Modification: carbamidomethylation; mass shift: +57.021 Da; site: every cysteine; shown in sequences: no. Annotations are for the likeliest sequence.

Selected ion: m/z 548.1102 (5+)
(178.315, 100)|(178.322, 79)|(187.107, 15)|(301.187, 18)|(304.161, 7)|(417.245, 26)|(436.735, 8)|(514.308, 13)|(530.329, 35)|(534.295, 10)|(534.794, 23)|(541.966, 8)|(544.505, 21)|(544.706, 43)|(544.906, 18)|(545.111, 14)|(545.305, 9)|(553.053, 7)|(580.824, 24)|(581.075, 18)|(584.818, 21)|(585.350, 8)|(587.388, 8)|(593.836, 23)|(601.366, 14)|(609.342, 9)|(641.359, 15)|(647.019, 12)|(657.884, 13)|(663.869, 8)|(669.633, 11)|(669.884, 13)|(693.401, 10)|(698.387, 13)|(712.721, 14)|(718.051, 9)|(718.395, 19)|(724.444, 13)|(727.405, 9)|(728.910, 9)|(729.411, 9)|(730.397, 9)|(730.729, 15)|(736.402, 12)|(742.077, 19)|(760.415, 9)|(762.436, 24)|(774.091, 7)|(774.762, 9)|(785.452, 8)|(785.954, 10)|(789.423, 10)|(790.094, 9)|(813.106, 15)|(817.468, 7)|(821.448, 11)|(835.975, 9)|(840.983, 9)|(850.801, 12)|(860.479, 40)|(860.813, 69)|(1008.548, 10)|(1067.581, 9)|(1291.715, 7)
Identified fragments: y2 +ER at 304.16, y3 +L at 417.25, y4 +L at 530.33, y5 +A at 601.37, y5^2 at 301.19, y10^2 at 593.84, y11^2 +K at 657.88, y12^2 +A at 693.40, z4 at 514.31, z5 +A at 585.35, z13^2 at 728.91, z14^2 +L at 785.45, z15^2 +T at 835.98, z20^3 at 760.42, z21^3 +S at 789.42, z22^3 +A at 813.11, z23^3 +I at 850.80, b20^3 at 712.72, b21^3 +A at 736.40, b22^3 +L at 774.09, c6 at 587.39, c7 +H at 724.44, c10 +DVE at 1067.58, c10^2 at 534.30, c11^2 +T at 584.82, c12^2 +L at 641.36, c16^2 at 840.98, c18^3 +EE at 647.02, c20^3 +LT at 718.40, c21^3 +A at 742.08, c23^3 +LL at 817.47, c24^3 +E at 860.48, parent-H2O^5 at 544.51, parent-NH3^5 at 544.71, parent-NH3^5 iso1 at 544.91, parent-NH3^5 iso2 at 545.11, z13^2 iso1 at 729.41, z14^2 iso1 at 785.95, c24^3 iso1 at 860.81
Best hit: IGIASKHDVETLSAKLEELTALLER
Confidence: 0.99
Close rivals: n/a
Theoretical neutral mass: 2735.5069 Da
Precursor mass error: +2.8 ppm
Cleavages seen: 19 of 24
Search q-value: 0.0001
Precursor neutral mass: 2735.515 Da
Order not shown by the fragments: I1-G2, D8-E10, L19-T20

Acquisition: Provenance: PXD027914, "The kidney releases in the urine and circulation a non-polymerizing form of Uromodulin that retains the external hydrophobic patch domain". Sample details: organism: Homo sapiens; method: Orbitrap Fusion Lumos, trypsin digest, EThcD. Cleavage enzyme: trypsin. Fragmentation technique: EThcD.